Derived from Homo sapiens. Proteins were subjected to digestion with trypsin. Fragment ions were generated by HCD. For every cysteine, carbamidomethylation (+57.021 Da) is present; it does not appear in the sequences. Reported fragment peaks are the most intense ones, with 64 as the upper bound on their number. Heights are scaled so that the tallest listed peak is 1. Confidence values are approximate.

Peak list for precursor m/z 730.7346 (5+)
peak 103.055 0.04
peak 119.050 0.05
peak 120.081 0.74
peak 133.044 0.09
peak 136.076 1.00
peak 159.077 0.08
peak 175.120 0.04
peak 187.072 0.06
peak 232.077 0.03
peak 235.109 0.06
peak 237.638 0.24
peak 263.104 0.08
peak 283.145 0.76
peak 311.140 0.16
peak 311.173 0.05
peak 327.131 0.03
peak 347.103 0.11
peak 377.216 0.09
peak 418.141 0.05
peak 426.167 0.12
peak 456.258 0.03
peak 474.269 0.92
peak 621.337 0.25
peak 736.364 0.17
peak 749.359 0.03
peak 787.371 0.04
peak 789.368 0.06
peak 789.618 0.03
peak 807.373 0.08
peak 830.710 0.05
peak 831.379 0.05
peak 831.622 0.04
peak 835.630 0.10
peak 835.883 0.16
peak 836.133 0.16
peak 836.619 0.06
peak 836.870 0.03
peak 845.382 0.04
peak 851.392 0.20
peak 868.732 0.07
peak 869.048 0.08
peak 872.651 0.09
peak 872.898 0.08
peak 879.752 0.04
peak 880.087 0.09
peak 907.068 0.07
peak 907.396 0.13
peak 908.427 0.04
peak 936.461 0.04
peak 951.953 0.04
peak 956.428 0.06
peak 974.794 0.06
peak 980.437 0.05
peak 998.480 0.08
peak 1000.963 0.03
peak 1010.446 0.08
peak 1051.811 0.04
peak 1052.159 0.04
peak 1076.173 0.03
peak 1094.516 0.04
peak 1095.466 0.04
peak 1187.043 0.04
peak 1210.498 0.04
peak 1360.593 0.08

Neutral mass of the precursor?
By the relation M = (m/z − 1.00728) × 5, M is 3648.637 Da.

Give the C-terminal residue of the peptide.
Arginine [R].

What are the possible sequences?
YFDACADAVSKDELQRDKVVEDDEDDFPTTR
Estimated confidence: high

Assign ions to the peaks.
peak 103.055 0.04 unassigned
peak 119.050 0.05 unassigned
peak 120.081 0.74 immonium F
peak 133.044 0.09 immonium C(cam)
peak 136.076 1.00 immonium Y
peak 159.077 0.08 internal DA-CO
peak 175.120 0.04 y1
peak 187.072 0.06 internal DA
peak 232.077 0.03 internal AC
peak 235.109 0.06 internal FD-CO
peak 237.638 0.24 y4++
peak 263.104 0.08 internal FD
peak 283.145 0.76 a2
peak 311.140 0.16 b2
peak 311.173 0.05 y5++
peak 327.131 0.03 unassigned
peak 347.103 0.11 internal DAC
peak 377.216 0.09 y3
peak 418.141 0.05 internal DACA
peak 426.167 0.12 b3
peak 456.258 0.03 y4-H2O
peak 474.269 0.92 y4
peak 621.337 0.25 y5
peak 736.364 0.17 y6
peak 749.359 0.03 unassigned
peak 787.371 0.04 unassigned
peak 789.368 0.06 unassigned
peak 789.618 0.03 unassigned
peak 807.373 0.08 unassigned
peak 830.710 0.05 unassigned
peak 831.379 0.05 unassigned
peak 831.622 0.04 unassigned
peak 835.630 0.10 unassigned
peak 835.883 0.16 unassigned
peak 836.133 0.16 unassigned
peak 836.619 0.06 unassigned
peak 836.870 0.03 unassigned
peak 845.382 0.04 unassigned
peak 851.392 0.20 y7
peak 868.732 0.07 unassigned
peak 869.048 0.08 unassigned
peak 872.651 0.09 unassigned
peak 872.898 0.08 unassigned
peak 879.752 0.04 y22+++
peak 880.087 0.09 y22+++ isotope
peak 907.068 0.07 unassigned
peak 907.396 0.13 unassigned
peak 908.427 0.04 unassigned
peak 936.461 0.04 y24+++
peak 951.953 0.04 unassigned
peak 956.428 0.06 unassigned
peak 974.794 0.06 y25+++
peak 980.437 0.05 y8
peak 998.480 0.08 y26+++
peak 1000.963 0.03 unassigned
peak 1010.446 0.08 b26+++
peak 1051.811 0.04 y27+++
peak 1052.159 0.04 unassigned
peak 1076.173 0.03 unassigned
peak 1094.516 0.04 unassigned
peak 1095.466 0.04 y9
peak 1187.043 0.04 unassigned
peak 1210.498 0.04 y10
peak 1360.593 0.08 unassigned

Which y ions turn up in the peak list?
y1, y3, y4, y5, y6, y7, y8, y9, y10, y22, y24, y25, y26 and y27.